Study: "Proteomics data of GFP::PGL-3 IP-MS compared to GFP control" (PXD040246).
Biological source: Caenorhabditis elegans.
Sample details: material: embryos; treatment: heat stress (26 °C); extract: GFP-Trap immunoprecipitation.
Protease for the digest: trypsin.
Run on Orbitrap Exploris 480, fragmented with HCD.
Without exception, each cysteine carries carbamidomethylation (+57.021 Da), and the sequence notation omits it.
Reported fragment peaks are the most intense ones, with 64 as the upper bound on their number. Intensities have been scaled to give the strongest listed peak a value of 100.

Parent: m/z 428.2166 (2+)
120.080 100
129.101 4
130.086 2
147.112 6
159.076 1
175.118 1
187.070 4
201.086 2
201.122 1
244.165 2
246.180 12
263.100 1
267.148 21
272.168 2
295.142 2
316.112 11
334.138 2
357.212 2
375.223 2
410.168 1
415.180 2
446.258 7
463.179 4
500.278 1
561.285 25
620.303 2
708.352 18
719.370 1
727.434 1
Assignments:
imm. F 120.080
y1-18 129.101
y1-17 130.086
y1 147.112
internal DA-28 159.076
internal DA 187.070
internal AE 201.086
y2 246.180
internal FD 263.100
a2 267.148
b2 295.142
internal DAE 316.112
internal FDA 334.138
y3-18 357.212
y3 375.223
b3 410.168
internal DAEV 415.180
y4 446.258
internal FDAE 463.179
y5 561.285
y6 708.352
Best candidate: FFDAEVK [near certain]
Modifications: none | Formula: C41H58N8O12 | Calculated monoisotopic mass: 854.4174 Da | Mass error: +1.4 ppm | Matched intensity: 95% | Bonds covered: 6 of 6 | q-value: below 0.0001